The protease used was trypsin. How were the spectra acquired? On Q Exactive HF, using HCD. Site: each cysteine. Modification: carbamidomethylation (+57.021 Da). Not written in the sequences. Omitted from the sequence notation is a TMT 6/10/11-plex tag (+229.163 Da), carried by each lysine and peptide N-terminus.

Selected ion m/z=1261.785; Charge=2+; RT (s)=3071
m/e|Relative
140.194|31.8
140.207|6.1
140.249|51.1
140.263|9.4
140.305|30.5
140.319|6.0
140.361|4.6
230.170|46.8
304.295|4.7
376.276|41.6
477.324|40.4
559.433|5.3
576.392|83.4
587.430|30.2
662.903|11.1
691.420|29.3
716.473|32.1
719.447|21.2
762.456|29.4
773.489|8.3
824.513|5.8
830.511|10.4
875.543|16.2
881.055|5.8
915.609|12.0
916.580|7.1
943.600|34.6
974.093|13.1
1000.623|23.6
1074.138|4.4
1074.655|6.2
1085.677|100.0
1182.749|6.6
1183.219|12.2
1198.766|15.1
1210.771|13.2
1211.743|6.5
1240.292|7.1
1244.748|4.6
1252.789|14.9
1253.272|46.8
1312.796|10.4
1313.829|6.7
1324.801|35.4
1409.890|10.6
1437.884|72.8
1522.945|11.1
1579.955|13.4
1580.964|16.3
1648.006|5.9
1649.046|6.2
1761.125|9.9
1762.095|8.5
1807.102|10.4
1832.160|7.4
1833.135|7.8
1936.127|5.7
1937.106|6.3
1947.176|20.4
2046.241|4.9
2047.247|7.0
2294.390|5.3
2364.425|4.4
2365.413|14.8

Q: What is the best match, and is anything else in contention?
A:
1. KEGGLGPLNIPLLADVTK [very strong]

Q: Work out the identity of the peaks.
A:
- whole tag, 230.170
- y1+, 376.276
- y2+, 477.324
- a1+, 559.433
- y3+, 576.392
- b1+, 587.430
- b9++, 662.903
- y4+, 691.420
- b2+, 716.473
- b10++, 719.447
- y5+, 762.456
- b3+, 773.489
- b12++, 824.513
- b4+, 830.511
- y6+, 875.543
- b13++, 881.055
- a5+, 915.609
- b14++, 916.580
- b5+, 943.600
- b15++, 974.093
- b6+, 1000.623
- b17++, 1074.138
- y8+, 1085.677
- y9+, 1198.766
- b8+, 1210.771
- parent-H2O++, 1252.789
- parent-NH3++, 1253.272
- y10+, 1312.796
- b9+, 1324.801
- a10+, 1409.890
- b10+, 1437.884
- y12+, 1522.945
- y13+, 1579.955
- y13+ iso1, 1580.964
- b12+, 1648.006
- b13+, 1761.125
- y16+, 1807.102
- b14+, 1832.160
- y17+, 1936.127
- b15+, 1947.176
- b16+, 2046.241
- b16+ iso1, 2047.247

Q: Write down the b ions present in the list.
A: b1, b2, b3, b4, b5, b6, b8, b9, b10, b12, b13, b14, b15, b16 and b17.